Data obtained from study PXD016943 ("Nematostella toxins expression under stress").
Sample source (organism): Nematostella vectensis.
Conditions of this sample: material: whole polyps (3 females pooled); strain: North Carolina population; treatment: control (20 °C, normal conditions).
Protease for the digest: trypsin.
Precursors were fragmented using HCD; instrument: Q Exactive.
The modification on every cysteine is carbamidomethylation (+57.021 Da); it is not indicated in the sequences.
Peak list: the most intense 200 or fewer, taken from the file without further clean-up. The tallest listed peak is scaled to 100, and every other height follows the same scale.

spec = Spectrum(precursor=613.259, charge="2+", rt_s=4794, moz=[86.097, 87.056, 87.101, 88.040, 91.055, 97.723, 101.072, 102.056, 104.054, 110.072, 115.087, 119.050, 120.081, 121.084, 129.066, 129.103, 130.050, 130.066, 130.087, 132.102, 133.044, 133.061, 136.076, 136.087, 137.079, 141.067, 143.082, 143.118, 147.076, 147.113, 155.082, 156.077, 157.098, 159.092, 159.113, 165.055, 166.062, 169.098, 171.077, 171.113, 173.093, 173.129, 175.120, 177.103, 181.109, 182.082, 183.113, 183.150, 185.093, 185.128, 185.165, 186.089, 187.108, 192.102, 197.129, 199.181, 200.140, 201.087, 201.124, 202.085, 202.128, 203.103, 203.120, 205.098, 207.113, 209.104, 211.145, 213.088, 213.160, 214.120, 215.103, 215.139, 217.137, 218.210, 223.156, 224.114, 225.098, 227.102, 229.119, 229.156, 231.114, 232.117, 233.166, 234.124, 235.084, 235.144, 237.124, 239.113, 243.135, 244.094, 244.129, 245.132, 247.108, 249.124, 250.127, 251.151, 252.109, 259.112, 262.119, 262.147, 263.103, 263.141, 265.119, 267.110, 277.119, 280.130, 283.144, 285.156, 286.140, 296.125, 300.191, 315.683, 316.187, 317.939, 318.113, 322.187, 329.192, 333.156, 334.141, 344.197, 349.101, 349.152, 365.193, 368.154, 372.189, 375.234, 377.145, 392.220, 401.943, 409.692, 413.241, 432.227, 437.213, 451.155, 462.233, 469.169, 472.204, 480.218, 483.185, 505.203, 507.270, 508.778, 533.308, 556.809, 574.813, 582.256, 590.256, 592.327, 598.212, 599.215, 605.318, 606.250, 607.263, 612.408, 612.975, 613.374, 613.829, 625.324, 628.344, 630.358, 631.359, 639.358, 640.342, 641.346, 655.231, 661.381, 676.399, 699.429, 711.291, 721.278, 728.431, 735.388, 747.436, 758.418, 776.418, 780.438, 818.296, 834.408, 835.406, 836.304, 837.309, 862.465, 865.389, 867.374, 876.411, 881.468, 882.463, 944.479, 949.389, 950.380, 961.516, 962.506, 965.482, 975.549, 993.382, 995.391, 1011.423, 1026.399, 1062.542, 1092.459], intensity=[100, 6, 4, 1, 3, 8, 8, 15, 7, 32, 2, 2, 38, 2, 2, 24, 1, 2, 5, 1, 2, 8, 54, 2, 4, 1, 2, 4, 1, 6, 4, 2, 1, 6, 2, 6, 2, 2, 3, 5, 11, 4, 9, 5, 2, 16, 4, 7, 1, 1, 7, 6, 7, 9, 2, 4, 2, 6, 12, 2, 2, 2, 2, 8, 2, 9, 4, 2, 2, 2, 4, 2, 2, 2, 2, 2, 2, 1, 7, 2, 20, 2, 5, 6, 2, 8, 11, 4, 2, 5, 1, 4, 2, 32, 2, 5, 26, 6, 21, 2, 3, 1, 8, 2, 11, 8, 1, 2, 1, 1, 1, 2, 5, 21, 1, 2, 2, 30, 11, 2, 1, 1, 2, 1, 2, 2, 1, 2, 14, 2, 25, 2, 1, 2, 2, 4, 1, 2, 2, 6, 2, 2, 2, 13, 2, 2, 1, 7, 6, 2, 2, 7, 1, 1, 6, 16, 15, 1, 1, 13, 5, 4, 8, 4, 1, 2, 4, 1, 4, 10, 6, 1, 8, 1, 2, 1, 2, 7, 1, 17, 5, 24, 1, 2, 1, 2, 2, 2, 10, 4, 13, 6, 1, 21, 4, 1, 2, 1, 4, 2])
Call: EFLDDTHEGY, fairly confident, 90%
Elemental formula: C54H72N12O21
Monoisotopic mass: 1224.4935 Da
Intensity explained: 31%
Bonds covered: 6 of 9
Source protein: Alanine--glyoxylate aminotransferase (NEMVEDRAFT_v1g170730, A7SHM7)
Observed mass: 1224.503 Da
Order taken from the database: E1-F2, H7-G9
Explained peaks: 86.097 = immonium L/I; 87.101 = immonium L/I 13C; 88.040 = immonium D; 102.056 = a1; 110.072 = immonium H; 120.081 = immonium F; 121.084 = immonium F 13C; 136.076 = immonium Y; 137.079 = immonium Y 13C; 182.082 = y1; 249.124 = a2; 250.127 = a2 13C; 277.119 = b2; 368.154 = internal-THE; 372.189 = b3-H2O; 469.169 = internal-DDTH; 483.185 = internal-DTHE; 505.203 = y4; 606.250 = y5; 721.278 = y6; 818.296 = y7-H2O; 836.304 = y7; 837.309 = y7 13C; 949.389 = y8